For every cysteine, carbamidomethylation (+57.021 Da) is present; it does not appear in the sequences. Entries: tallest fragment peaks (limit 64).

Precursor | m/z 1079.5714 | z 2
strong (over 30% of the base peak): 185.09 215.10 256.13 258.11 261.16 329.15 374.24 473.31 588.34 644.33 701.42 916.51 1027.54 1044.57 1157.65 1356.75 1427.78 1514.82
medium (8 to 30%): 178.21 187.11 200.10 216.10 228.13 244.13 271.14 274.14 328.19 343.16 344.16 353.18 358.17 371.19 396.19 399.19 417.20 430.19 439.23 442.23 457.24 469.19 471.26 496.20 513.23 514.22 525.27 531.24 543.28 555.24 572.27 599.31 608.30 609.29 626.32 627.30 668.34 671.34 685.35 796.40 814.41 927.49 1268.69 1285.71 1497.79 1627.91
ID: TTAE(+14.02)NISAAQIQSQIDVLNK
Chance of being right: 0.90
Mods: methylation on E4 | Mass error: +0.2 ppm | Bonds covered: 15 of 19
Fragment annotation: y14 1514.82, y8 916.51, y3 374.24, y2 261.16, y12 1356.75, y5 588.34, b3-H2O 256.13, y10 1157.65, y9 1044.57, y13 1427.78, internal-AE(+14.02) 215.10, y4 473.31, y9-NH3 1027.54, internal-AE(+14.02)N 329.15, y6 701.42, b2-H2O 185.09, internal-E(+14.02)N 258.11, b6 644.33, b3 274.14, y11-NH3 1268.69, b4 417.20, b5 531.24, y11 1285.71, internal-IDV 328.19, b6-NH3 627.30, internal-QIQS 457.24, internal-AAQ 271.14, internal-AE(+14.02)NI 442.23, internal-NI 228.13, internal-TAE(+14.02)N 430.19, b5-NH3 514.22, internal-E(+14.02)NI-H2O 353.18, b6-H2O 626.32, internal-E(+14.02)NI 371.19, internal-AQ 200.10, y2-NH3 244.13, b4-H2O 399.19, y14-NH3 1497.79, internal-QSQ 344.16, b5-H2O 513.23, y15 1627.91, internal-AE(+14.02)-CO 187.11, internal-SAAQ 358.17, internal-QS 216.10

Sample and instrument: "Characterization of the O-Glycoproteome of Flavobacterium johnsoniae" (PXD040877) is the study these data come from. The analysed material came from Flavobacterium johnsoniae UW101. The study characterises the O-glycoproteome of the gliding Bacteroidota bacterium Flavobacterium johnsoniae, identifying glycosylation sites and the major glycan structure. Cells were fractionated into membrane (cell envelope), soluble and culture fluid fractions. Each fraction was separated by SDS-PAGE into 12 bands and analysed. Recorded for this sample: strain: UW101; extract: SDS-PAGE gel bands, trypsin digest. Protease for the digest: trypsin. Spectrometer: Orbitrap Fusion Lumos.